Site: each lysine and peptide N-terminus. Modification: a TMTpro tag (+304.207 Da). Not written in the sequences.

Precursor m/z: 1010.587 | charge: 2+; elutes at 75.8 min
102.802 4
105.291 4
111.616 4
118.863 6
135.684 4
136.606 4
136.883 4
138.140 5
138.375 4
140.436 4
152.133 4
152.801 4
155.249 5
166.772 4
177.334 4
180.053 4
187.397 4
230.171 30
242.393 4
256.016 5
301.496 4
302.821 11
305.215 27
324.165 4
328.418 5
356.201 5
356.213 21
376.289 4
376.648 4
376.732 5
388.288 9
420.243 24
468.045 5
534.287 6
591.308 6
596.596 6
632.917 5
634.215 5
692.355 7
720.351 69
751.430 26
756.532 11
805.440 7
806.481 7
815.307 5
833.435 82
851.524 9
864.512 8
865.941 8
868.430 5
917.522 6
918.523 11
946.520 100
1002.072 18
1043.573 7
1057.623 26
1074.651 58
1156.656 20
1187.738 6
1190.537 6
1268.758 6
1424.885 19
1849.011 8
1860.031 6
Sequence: DNGELLPILKGEN (prob. 99%)
Calculated mass: 2019.1498 Da
Explained intensity: 65%
Backbone bonds with an ion: 10 of 12
Protein's organism: Mus musculus
Neutral mass: 2019.159 Da
Order taken from the database: G11-N13
Peak annotations:
ion	m/z
cleaved tag	305.215
b(1)	420.243
b(2)	534.287
b(3)	591.308
a(4)	692.355
b(4)	720.351
y(4)	751.430
internal-PILK	756.532
a(5)	805.440
b(5)	833.435
b(10)++	851.524
y(5)	864.512
a(6)	918.523
b(6)	946.520
p-NH3++	1002.072
b(7)	1043.573
y(7)-NH3	1057.623
y(7)	1074.651
b(8)	1156.656
y(8)	1187.738

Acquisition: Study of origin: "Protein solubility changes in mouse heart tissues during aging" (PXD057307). Sample organism: Mus musculus. Sample details: material: heart tissue; fraction: 40. The protease used was trypsin. Recorded with HCD fragmentation (instrument: Q Exactive HF).